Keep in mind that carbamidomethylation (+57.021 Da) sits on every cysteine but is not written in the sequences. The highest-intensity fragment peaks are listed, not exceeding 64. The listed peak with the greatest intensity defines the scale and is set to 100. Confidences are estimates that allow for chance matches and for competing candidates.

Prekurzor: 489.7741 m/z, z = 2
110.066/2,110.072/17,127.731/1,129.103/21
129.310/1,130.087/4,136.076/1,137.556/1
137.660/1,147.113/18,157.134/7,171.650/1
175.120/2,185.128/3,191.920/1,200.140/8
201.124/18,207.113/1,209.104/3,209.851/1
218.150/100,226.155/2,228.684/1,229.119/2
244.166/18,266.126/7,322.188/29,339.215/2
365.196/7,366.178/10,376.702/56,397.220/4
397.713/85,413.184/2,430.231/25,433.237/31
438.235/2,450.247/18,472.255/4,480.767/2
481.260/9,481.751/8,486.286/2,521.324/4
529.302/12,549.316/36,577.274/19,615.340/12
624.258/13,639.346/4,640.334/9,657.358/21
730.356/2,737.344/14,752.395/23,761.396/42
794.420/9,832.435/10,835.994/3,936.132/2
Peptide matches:
* LAHQVPN(deam)AK (99%)
Monoisotopic mass: 977.5294 Da | Precursor mass error: +4.3 ppm | Explained intensity: 67% | Bond coverage: 6 of 8
Explained peaks: 110.07 Imm-H | 129.10 y1-H2O | 130.09 y1-NH3 | 147.11 y1 | 157.13 a2 | 185.13 b2 | 200.14 y2-H2O | 201.12 y2-NH3 | 209.10 internal AH | 218.15 y2 | 266.13 internal HQ | 322.19 b3 | 365.20 internal HQV | 397.71 y7 2+ | 430.23 y4 | 450.25 b4 | 480.77 prec-H2O 2+ | 481.26 prec-NH3 2+ | 521.32 a5 | 529.30 y5 | 549.32 b5 | 640.33 y6-NH3 | 657.36 y6 | 761.40 b7 | 794.42 y7 | 832.44 b8

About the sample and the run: Biological source: Homo sapiens. Peptides were fragmented with HCD.